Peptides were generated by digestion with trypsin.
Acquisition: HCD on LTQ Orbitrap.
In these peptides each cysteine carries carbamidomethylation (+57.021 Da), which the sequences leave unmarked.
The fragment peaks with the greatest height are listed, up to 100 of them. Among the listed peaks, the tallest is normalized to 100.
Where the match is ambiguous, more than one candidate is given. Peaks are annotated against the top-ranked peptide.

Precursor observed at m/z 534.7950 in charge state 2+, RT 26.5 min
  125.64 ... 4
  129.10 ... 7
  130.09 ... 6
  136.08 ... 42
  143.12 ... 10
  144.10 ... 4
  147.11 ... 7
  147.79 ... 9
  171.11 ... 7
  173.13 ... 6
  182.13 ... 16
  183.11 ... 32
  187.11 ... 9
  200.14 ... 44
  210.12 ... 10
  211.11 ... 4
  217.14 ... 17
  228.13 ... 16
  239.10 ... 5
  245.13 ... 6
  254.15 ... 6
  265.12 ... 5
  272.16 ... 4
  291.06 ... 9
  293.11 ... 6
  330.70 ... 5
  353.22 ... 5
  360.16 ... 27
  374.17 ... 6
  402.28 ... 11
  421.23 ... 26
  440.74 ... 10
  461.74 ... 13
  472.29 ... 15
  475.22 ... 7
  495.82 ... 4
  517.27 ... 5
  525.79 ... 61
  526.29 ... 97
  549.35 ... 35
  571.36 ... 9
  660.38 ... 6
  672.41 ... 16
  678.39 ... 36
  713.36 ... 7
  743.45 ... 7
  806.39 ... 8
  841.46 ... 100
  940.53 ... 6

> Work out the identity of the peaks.
y6 = 841.46; precursor-NH3²⁺ = 526.29; precursor-H2O²⁺ = 525.79; a2 = 200.14; immonium Y = 136.08; y5 = 678.39; y4 = 549.35; y6²⁺ = 421.23; b2 = 228.13; b7²⁺ = 461.74; y3 = 402.28; b2-H2O = 210.12; b6-NH3 = 806.39; y1-H2O = 129.10; y1 = 147.11; internal YE = 293.11; y7 = 940.53; y5-H2O = 660.38; y1-NH3 = 130.09; b3-NH3 = 374.17; internal YE-CO = 265.12; y5-H2O²⁺ = 330.70; b2-NH3 = 211.11

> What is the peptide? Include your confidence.
QVYEFRVK, confident

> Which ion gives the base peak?
m/z 841.46 is labelled y6, which refers to the last 6 residues (YEFRVK), charge 1+.